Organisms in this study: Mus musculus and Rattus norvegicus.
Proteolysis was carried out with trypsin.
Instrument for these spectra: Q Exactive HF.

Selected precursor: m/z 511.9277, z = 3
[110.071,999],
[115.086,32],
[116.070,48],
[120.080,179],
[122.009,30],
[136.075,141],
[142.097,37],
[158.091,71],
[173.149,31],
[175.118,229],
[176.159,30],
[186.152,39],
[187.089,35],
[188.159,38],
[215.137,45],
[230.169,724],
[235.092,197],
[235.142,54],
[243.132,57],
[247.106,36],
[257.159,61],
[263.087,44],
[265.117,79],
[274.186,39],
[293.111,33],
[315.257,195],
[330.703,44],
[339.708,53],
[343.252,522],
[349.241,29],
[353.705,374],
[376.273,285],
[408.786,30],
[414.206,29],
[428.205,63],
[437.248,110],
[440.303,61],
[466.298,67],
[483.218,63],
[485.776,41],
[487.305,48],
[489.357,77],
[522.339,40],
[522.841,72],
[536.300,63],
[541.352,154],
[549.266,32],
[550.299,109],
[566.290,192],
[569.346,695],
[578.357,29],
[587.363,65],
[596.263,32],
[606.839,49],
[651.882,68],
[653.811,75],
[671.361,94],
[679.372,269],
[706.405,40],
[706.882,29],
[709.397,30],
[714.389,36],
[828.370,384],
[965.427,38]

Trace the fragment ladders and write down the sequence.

Charge 3+ and m/z 511.9277 put the neutral mass of the precursor at 1532.761 Da.

In the y series, reading runs from the C-terminus and begins at water plus a proton (19.018):
y1 175.118: +156.100 = R
y2 274.186: +99.068 = V
y3 437.248: +163.062 = Y
y4 566.290: +129.042 = E
y5 679.372: +113.082 = L/I
y6 828.370: +148.998 = C(+45.99)
y7 965.427: +137.057 = H
Subtract the last y ion from the whole peptide (MH+): 568.34 = a gap (residues unknown)

Reading from the N-terminal end, the b series starts at a proton (1.007):
b1 343.252: +342.245 = L/I with the terminal +229.16
b2 440.303: +97.051 = P
b3 569.346: +129.043 = E
b4 706.405: +137.059 = H

It matches (+229.16)-LPEHC(+45.99)IEYVR, which is 1532.768 Da by calculation. The ladders do not distinguish L from I.

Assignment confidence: 0.99
Ion assignments: imm(H) 110.071, imm(Y) 136.075, y1-NH3 158.091, y1 175.118, internal IE-CO 215.137, cleaved tag 230.169, internal C(+45.99)I-CO 235.092, internal IE 243.132, y2-NH3 257.159, internal C(+45.99)I 263.087, internal EY-CO 265.117, y2 274.186, internal EY 293.111, a1 315.257, b1 343.252, b4²⁺ 353.705, b5²⁺ 428.205, y3 437.248, b2 440.303, y7²⁺ 483.218, a3 541.352, b7²⁺ 549.266, y4 566.290, b3 569.346, y9²⁺ 596.263, y5 679.372, b4 706.405, y6 828.370, y7 965.427